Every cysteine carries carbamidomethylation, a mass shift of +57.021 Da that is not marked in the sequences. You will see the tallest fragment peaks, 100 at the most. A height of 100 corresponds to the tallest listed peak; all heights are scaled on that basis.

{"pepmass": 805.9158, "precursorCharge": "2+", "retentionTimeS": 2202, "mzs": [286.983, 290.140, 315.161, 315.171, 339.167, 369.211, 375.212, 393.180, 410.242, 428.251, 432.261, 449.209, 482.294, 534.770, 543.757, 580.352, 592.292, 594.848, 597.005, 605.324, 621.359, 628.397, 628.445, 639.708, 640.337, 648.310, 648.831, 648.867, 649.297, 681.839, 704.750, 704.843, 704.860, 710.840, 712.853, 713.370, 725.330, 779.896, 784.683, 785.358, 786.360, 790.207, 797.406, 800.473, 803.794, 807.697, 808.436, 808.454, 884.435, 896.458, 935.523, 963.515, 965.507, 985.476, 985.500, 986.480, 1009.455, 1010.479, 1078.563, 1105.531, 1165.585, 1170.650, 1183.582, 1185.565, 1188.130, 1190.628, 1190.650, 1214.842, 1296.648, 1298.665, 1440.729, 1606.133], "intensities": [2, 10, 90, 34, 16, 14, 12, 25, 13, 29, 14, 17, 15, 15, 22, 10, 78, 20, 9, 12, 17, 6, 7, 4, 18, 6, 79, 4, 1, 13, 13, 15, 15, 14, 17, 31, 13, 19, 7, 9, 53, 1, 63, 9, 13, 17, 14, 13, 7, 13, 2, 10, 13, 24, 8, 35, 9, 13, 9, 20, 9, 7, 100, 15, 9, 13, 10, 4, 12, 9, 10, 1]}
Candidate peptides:
  SVQLPTTVHNIMDR [99%]
Monoisotopic mass: 1609.8246 Da | Explained intensity: 41% | Bonds covered: 9 of 13 | Stretches of unproven order: S1-V2, P5-T6, N10-I11, D13-R14
Annotation: y2 at 290.140, b3 at 315.171, b4-H2O at 410.242, b4 at 428.251, y9-H2O++ at 534.770, y10++ at 592.292, y11-NH3++ at 640.337, y5 at 648.310, y11++ at 648.831, y12++ at 712.853, y6 at 785.358, prec-NH3++ at 797.406, b8-H2O at 808.454, y7 at 884.435, a9 at 935.523, b9 at 963.515, y8 at 985.500, y10-H2O at 1165.585, y10 at 1183.582, b11 at 1190.650, y11 at 1296.648

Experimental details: Sample conditions: organism: Macaca fascicularis; material: sperm. Proteins were proteolysed with trypsin. Acquired on timsTOF Pro.